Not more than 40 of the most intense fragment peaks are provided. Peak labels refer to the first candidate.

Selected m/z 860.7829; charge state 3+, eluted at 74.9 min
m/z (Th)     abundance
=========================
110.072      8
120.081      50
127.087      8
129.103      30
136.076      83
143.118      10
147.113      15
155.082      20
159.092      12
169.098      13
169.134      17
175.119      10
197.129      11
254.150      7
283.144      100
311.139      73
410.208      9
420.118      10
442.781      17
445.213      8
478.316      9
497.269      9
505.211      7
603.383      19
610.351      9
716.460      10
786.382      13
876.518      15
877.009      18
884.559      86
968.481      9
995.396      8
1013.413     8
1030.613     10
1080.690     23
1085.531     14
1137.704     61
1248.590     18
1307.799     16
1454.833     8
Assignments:
  147.113 y1
  603.383 y6
  716.460 y7
  884.559 y9
  442.781 y9^2+
  1080.690 y11
  1137.704 y12
  1307.799 y14
  1454.833 y15
  876.518 y18^2+
  311.139 b2
  410.208 b3
  1013.413 b9
  129.103 y1-H2O
  995.396 b9-H2O
  283.144 a2
  127.087 int. GP-CO
  155.082 int. GP
  169.098 int. PA
  169.134 int. PV-CO
  197.129 int. PV
  254.150 int. GPV
  420.118 int. SGC(+57.02)D
  445.213 int. PSIM(+15.99)
  497.269 int. PAISGA
  120.081 immonium F
  136.076 immonium Y
Interpretation: YFVSGC(+57.02)DPSIM(+15.99)GIGPVPAISGALKK [confident, 99%]
Formula: C116H186N28O34S2
Calculated mass: 2579.3128 Da
Error: +5.5 ppm
Explained intensity: 83%
Protein: 3-ketoacyl-CoA thiolase, mitochondrial (ACAA2, P42765)
Residues: 282-306
Taxon: Homo sapiens

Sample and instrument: Sample origin: Homo sapiens. Conditions of this sample: material: liver tissue; method: LC-MS/MS, Q Exactive HF. Peptides were fragmented with HCD.